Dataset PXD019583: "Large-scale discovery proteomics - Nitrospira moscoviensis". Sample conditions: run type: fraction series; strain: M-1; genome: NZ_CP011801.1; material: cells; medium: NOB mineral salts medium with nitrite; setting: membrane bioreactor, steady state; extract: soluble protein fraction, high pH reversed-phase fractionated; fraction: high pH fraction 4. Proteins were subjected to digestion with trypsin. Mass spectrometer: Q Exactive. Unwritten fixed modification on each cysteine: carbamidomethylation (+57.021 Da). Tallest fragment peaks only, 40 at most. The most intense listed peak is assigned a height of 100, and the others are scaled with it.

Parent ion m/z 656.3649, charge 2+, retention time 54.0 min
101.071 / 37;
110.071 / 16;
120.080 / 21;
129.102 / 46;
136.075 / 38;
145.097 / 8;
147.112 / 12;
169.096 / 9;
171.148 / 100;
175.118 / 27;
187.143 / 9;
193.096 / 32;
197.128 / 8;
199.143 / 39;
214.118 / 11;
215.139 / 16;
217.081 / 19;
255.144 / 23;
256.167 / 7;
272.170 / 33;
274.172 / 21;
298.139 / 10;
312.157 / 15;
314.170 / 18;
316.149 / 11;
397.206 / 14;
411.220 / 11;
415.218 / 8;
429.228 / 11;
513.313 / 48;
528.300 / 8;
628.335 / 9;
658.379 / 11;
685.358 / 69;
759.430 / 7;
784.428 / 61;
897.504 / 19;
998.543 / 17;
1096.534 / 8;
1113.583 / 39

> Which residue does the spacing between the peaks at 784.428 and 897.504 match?
gap=113.076; residue=leucine or isoleucine (L/I); residue mass=113.084

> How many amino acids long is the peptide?
It has 12 residues.

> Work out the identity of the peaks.
ion	m/z
immonium Q	101.071
a2+	171.148
y1+	175.118
int. TL-CO	187.143
int. TL-H2O	197.128
b2+	199.143
int. TL	215.139
int. DT	217.081
y2-NH3+	255.144
y2+	272.170
int. VDT-H2O	298.139
b3+	314.170
int. VDT	316.149
b4-H2O+	397.206
b4+	415.218
int. VDTL	429.228
y4+	513.313
b5+	528.300
y5+	628.335
y6+	685.358
y7+	784.428
y8+	897.504
y9+	998.543
y10+	1113.583

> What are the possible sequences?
{"VVDTLVGDQLPR": 0.99}

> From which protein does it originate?
Hydrogenase maturation protein (hypE, A0A088NNR9), residues 353 to 364.

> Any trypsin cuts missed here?
There are none.

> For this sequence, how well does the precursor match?
Against the calculated m/z of 656.3670, the error is -3.2 ppm.

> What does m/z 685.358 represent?
The identity of the m/z 685.358 peak is y6+: the last 6 residues (GDQLPR), charge 1+.